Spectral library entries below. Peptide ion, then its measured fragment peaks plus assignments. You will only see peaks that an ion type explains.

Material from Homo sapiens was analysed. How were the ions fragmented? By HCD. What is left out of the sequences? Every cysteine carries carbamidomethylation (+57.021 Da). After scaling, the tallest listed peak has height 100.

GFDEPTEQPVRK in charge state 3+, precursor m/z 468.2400
120.081	63	imm F
129.102	5	y1-H2O
130.087	2	y1-NH3
147.113	2	y1
171.113	2	int. PT-CO
177.102	100	a2
181.097	2	int. PT-H2O
197.128	2	int. PV
199.108	3	int. PT
205.097	17	b2
217.082	7	int. DE-CO
230.114	2	int. EQ-CO
231.099	1	int. TE
245.076	16	int. DE
258.108	11	int. EQ
263.104	1	int. FD
303.214	5	y2
310.141	5	int. EPT-H2O
320.124	11	b3
328.152	2	int. EPT
449.169	2	b4
456.211	4	int. PTEQ
477.773	9	y8++
499.336	26	y4
533.292	5	y9-H2O++
542.298	2	y9++
599.809	10	y10++
610.374	2	y5-NH3
627.391	9	y5
756.441	5	y6
857.485	2	y7
954.547	9	y8
Reliability: 90%

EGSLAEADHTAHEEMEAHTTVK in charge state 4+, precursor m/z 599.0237
102.056	52	a1
110.072	100	imm H
129.103	51	y1-H2O
130.087	24	y1-NH3
147.113	35	y1
155.082	12	int. TA-H2O
157.134	12	int. LA-CO
159.077	14	a2
169.061	20	b2-H2O
173.093	35	int. TA
173.129	52	int. SL-CO
185.128	16	int. LA
187.072	11	b2
201.088	33	int. AE
201.123	24	int. SL
256.094	17	b3-H2O
347.229	9	y3
369.177	39	b4-H2O
440.215	15	b5-H2O
448.277	16	y4
540.918	10	y14+++
568.309	14	y5-NH3
579.265	12	y15+++
585.334	11	y5
602.943	23	y16+++
645.951	16	y17+++
646.286	33	y17+++ 13C
669.636	48	y18+++
742.346	11	y13++
785.416	15	y7
810.877	14	y14++
903.908	16	y16++
916.461	14	y8
1045.497	15	y9
Reliability: 99%

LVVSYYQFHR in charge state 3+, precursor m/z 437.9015
110.072	7	imm H
120.081	15	imm F
136.076	81	imm Y
158.093	3	y1-NH3
159.113	11	int. VS-CO
171.150	12	int. VV-CO
175.120	34	y1
185.166	100	a2
187.108	8	int. VS
199.145	3	int. VV
213.161	25	b2
223.108	39	int. SY-CO
251.104	8	int. SY
285.647	1	y4-NH3++
292.130	10	int. YQ
294.167	1	y2-H2O
295.152	3	y2-NH3
299.140	16	int. YY-CO
312.179	14	y2
327.137	4	int. YY
332.162	12	int. VSY-H2O
350.173	3	int. VSY
375.689	12	y5++
414.167	3	int. SYY
442.224	1	y3-NH3
455.195	1	int. YYQ
457.221	12	y6++
459.248	39	y3
500.737	15	y7++
550.270	4	y8++
569.300	6	y4-H2O
570.282	10	y4-NH3
587.307	47	y4
733.349	5	y5-NH3
750.371	65	y5
913.436	23	y6
982.462	3	y7-H2O
983.444	3	y7-NH3
1000.466	26	y7
Reliability: 99%